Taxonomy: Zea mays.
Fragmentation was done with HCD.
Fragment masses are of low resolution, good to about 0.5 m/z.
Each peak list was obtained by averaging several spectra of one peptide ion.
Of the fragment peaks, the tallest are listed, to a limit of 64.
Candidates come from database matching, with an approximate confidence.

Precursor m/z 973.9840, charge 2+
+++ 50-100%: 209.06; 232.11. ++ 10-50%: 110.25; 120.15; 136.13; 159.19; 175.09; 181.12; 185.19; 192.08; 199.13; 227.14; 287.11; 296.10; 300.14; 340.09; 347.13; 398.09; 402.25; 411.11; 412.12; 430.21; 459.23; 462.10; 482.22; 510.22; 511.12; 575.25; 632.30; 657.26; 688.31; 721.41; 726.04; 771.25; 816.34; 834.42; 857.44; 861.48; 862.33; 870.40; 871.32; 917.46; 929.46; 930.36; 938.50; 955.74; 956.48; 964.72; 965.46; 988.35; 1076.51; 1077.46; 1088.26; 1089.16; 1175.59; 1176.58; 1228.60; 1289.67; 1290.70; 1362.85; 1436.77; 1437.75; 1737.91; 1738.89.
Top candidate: AHSDVFN(deam)VFLQILDDGR
Match confidence: 80%
Other candidates: AHSDVFNVFLQ(deam)ILDDGR 20%
What each peak is (best match): 120.15 -> F immonium, 175.09 -> y1, 181.12 -> a2, 209.06 -> b2, 232.11 -> y2, 296.10 -> b3, 347.13 -> y3, 411.11 -> b4, 412.12 -> b4 iso1, 462.10 -> y4, 482.22 -> a5, 510.22 -> b5, 575.25 -> y5, 657.26 -> b6, 688.31 -> y6, 816.34 -> y7, 870.40 -> y15^2+, 929.46 -> y8, 930.36 -> y8 iso1, 938.50 -> y16^2+, 1076.51 -> y9, 1077.46 -> y9 iso1, 1175.59 -> y10, 1176.58 -> y10 iso1, 1738.89 -> y15